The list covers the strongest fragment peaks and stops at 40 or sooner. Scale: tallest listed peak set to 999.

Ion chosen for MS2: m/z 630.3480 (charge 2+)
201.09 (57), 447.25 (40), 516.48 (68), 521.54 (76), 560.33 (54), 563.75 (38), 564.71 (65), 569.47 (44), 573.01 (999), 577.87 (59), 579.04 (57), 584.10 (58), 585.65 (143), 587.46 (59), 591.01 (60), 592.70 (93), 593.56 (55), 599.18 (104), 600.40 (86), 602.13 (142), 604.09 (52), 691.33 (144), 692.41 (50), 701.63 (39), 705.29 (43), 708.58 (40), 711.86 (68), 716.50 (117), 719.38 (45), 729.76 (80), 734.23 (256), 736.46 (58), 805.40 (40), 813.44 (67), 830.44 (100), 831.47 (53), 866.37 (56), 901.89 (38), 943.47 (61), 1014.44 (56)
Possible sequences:
- DIALRMLTNRG - 99%
Modifications: none
Precursor mass error: -0.1 ppm
Intensity explained: 48%
Backbone bonds with an ion: 6 of 10
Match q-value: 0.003
Order not shown by the fragments: A3-R5, T8-R10
Assignments: y10++ 573.01, y6+ 691.33, y7-NH3+ 830.44, b10++ 592.70, y9++ 516.48, b7+ 813.44, y8-NH3+ 943.47, a2+ 201.09, y5+ 560.33, y7-NH3+ iso1 831.47, y6+ iso1 692.41, b5+ 569.47, y4+ 447.25

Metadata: The sample analysed here came from Schizosaccharomyces pombe OY26. Experimental condition: strain: oy26; material: whole cell lysate; extract: in-gel digest with AspN. The digesting enzyme was Asp-N. The mass spectrometer used was LTQ Orbitrap Elite, with CID as the fragmentation method. MS2 resolution: low (0.5 m/z tolerance).